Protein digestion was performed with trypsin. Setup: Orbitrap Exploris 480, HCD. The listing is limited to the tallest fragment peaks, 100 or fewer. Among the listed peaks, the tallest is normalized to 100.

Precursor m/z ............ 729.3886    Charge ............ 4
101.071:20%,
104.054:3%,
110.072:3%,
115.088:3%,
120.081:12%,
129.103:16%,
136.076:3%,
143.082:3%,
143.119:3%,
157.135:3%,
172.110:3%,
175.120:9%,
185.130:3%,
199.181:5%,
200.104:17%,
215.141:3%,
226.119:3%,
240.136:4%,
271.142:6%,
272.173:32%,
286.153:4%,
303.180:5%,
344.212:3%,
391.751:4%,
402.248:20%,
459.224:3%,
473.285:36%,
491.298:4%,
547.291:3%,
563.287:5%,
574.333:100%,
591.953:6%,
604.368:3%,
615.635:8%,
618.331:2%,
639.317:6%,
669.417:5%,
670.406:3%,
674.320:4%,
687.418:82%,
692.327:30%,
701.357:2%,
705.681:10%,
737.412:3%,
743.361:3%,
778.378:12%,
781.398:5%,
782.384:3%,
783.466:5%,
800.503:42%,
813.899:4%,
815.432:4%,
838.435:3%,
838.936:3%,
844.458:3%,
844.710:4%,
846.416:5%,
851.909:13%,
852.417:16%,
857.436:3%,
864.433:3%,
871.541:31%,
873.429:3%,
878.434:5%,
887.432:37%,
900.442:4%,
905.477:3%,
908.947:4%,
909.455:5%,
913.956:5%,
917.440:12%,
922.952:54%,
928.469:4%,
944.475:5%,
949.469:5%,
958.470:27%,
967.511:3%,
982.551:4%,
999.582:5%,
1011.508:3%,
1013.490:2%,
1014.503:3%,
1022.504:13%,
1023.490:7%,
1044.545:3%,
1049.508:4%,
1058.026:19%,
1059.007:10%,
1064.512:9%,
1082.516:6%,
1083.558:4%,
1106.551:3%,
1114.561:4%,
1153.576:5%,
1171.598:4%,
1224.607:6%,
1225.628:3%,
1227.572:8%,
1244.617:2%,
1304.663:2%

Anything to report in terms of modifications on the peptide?
No, none to report.

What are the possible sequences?
KEFGTEPGAFYKEAFAAAQALLTAVQR (0.99)

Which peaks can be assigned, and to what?
Q immonium at 101.071; int AA-CO at 115.088; F immonium at 120.081; Y immonium at 136.076; int AA at 143.082; int AL-CO at 157.135; int AQ-CO at 172.110; y(1) at 175.120; int AL at 185.130; int AQ at 200.104; int LT at 215.141; int PGA at 226.119; b(2)-H2O at 240.136; int AAQ at 271.142; y(2)-NH3 at 286.153; y(2) at 303.180; y(6)++ at 344.212; y(7)-H2O++ at 391.751; y(3) at 402.248; b(9)++ at 459.224; y(4) at 473.285; y(9)-H2O++ at 491.298; b(5) at 563.287; y(5) at 574.333; b(16)+++ at 591.953; b(17)+++ at 615.635; b(18)+++ at 639.317; b(6)-H2O at 674.320; y(6) at 687.418; b(6) at 692.327; b(20)+++ at 705.681; b(14)++ at 778.378; y(7) at 800.503; b(24)+++ at 838.435; b(15)++ at 851.909; b(15)++ M+1 at 852.417; y(8) at 871.541; b(16)-H2O++ at 878.434; b(16)++ at 887.432; b(9) at 917.440; b(17)++ at 922.952; b(18)-H2O++ at 949.469; b(18)++ at 958.470; b(19)-H2O++ at 1013.490; b(19)++ at 1022.504; b(20)-NH3++ at 1049.508; b(20)++ at 1058.026; b(10) at 1064.512; b(21)++ at 1114.561; b(11) at 1227.572

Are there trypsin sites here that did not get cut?
Missed after K1 and K12; count 2.